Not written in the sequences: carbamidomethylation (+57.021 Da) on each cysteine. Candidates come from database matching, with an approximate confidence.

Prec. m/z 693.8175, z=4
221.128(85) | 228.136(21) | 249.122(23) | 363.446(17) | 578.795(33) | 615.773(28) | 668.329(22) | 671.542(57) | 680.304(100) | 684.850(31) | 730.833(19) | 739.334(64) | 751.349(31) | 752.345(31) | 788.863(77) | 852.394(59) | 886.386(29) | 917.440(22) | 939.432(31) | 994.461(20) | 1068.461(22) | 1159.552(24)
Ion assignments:
* 680.304 = y6
* 751.349 = y7
* 852.394 = y8
* 939.432 = y9
* 1068.461 = y10
* 249.122 = b2
* 917.440 = b9
* 739.334 = b14++
* 788.863 = b15++
* 221.128 = a2
Ranking:
* TFGSSAHKTQTDSEVQESTATSDETK - 0.90
PTMs: none | Elemental formula: C112H178N32O50 | Matched intensity: 61% | Bonds covered: 9 of 25 | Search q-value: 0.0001 | From protein: Ankyrin-2 (ANK2, Q01484) | Location: 2355-2380 | Species: Homo sapiens | Neutral mass: 2771.241 Da

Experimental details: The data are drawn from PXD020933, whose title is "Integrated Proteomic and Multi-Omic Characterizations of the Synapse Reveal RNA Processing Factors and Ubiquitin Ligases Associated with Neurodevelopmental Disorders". The study's record names Homo sapiens and Mus musculus. Sample details: material: fetal cortex; time: third trimester; extract: postsynaptic density fraction. The peptides come from proteins digested with trypsin. Spectra from Q Exactive, fragmentation method HCD.